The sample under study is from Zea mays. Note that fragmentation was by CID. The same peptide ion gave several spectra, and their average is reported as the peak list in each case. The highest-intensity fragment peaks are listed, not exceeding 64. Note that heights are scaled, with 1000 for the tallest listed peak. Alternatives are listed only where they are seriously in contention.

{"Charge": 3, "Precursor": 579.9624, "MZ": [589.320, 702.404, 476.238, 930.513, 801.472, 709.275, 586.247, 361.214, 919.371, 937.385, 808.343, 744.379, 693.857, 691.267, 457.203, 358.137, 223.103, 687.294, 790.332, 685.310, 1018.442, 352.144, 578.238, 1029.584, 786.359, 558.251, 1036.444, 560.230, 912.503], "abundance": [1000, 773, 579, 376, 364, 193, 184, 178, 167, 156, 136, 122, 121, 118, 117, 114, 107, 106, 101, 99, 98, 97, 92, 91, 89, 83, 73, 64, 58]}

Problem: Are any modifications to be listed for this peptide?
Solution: Modifications to report: none.

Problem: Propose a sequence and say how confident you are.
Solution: SYTPEMVEVLIDSVR, 0.99

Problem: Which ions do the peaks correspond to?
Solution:
223.103: a2
352.144: b3
358.137: int(PEM)
361.214: y3
457.203: int(PEMV)
476.238: y4
560.230: b5-H2O
578.238: b5
586.247: int(PEMVE)
589.320: y5
685.310: int(PEMVEV)
691.267: b6-H2O
693.857: y12 2+
702.404: y6
709.275: b6
744.379: y13 2+
790.332: b7-H2O
801.472: y7
808.343: b7
912.503: y8-H2O
919.371: b8-H2O
930.513: y8
937.385: b8
1018.442: b9-H2O
1029.584: y9
1036.444: b9